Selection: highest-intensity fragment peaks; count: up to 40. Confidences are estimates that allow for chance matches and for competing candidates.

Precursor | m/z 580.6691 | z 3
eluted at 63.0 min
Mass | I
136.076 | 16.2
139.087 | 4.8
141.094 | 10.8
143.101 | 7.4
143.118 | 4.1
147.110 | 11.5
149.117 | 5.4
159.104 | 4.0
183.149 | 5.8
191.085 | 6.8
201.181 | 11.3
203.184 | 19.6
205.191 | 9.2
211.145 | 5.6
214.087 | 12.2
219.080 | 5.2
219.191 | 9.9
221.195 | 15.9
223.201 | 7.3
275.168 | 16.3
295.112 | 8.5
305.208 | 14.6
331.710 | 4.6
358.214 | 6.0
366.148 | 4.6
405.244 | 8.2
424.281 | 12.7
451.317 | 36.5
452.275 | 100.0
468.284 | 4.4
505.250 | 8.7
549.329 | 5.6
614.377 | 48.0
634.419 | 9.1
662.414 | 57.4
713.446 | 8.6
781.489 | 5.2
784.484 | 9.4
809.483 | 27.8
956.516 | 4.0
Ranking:
  (itraq8)-FPLFM(ox)AVYK(itraq8), probability 99%
Modifications: an iTRAQ 8-plex tag on the N-terminus, oxidation on M5 and an iTRAQ 8-plex tag on K9
Elemental formula: C71[13C]14H130N16[15N]2O18S
Mass error: -5.0 ppm
Share of listed intensity explained: 66%
Backbone bonds with an ion: 8 of 8
Observed mass: 1738.985 Da
Matched peaks: 451.317 -> y1; 614.377 -> y2; 713.446 -> y3; 784.484 -> y4; 452.275 -> b1; 549.329 -> b2; 662.414 -> b3; 809.483 -> b4; 956.516 -> b5; 424.281 -> a1; 634.419 -> a3; 781.489 -> a4; 183.149 -> internal PL-CO; 191.085 -> internal M(ox)A-CO; 211.145 -> internal PL; 219.080 -> internal M(ox)A; 295.112 -> internal FM(ox); 366.148 -> internal FM(ox)A; 136.076 -> Imm-Y

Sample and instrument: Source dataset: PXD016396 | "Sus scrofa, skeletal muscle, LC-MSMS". The sample under study is from Sus scrofa domesticus. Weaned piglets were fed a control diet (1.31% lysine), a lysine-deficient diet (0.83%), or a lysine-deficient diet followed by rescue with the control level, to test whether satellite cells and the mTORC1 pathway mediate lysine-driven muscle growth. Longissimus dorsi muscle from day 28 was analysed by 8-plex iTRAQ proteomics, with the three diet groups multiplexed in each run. Recorded for this sample: run type: fraction series; strain: Duroc x Landrace x Large White crossbred; material: longissimus dorsi skeletal muscle; multiplexed diets: control (1.31% lysine), lysine deficiency (0.83% lysine), lysine rescue, pooled reference; fraction: 14. Proteins were proteolysed with trypsin. Instrument: Orbitrap Fusion; fragmentation: HCD.